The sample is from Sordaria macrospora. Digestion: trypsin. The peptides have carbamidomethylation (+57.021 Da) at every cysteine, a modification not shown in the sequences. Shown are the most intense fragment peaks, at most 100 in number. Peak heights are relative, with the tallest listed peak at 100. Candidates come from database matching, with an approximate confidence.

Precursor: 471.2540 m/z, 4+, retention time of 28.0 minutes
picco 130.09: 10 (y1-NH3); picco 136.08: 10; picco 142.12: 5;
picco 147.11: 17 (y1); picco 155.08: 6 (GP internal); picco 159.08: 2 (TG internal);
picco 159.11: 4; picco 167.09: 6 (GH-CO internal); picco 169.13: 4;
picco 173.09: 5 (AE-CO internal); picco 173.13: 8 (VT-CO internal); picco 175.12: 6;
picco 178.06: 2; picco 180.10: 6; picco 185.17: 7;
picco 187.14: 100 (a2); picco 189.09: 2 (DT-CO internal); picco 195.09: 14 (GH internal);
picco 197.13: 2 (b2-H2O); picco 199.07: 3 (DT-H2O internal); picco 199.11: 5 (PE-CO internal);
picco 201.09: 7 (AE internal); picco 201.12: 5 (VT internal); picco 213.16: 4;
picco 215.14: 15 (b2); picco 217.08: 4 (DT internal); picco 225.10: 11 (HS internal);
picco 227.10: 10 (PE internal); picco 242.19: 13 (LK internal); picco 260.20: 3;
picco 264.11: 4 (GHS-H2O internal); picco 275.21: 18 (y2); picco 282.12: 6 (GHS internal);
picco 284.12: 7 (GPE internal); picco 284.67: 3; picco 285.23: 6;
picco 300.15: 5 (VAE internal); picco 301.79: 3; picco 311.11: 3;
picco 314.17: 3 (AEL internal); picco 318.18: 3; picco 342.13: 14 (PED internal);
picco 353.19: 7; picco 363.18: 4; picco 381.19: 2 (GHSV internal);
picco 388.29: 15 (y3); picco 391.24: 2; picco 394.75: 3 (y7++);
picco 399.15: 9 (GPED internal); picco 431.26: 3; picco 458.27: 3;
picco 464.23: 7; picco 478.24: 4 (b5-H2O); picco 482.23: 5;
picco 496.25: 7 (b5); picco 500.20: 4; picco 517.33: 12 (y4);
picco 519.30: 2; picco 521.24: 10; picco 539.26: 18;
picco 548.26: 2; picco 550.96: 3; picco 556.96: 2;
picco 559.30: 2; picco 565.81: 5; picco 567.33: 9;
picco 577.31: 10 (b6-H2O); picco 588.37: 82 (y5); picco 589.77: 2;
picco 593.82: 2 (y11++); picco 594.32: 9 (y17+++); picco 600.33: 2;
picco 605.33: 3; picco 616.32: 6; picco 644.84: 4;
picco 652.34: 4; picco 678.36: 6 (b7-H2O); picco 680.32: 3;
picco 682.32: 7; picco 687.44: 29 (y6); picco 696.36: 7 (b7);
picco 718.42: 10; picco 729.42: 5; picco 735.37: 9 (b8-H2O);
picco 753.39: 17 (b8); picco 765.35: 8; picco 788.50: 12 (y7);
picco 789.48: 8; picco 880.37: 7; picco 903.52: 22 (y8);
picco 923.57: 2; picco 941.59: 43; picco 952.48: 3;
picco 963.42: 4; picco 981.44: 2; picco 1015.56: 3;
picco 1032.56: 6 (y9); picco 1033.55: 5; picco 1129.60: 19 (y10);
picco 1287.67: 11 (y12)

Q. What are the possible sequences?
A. TIGHSVTGPEDTVAELKK
How sure: firm, 99%

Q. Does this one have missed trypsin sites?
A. Yes: after K17 (1 in all).

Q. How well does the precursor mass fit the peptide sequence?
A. theoretical_mz=471.2534; error=+1.3 ppm.

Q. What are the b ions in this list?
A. b2, b5, b7 and b8.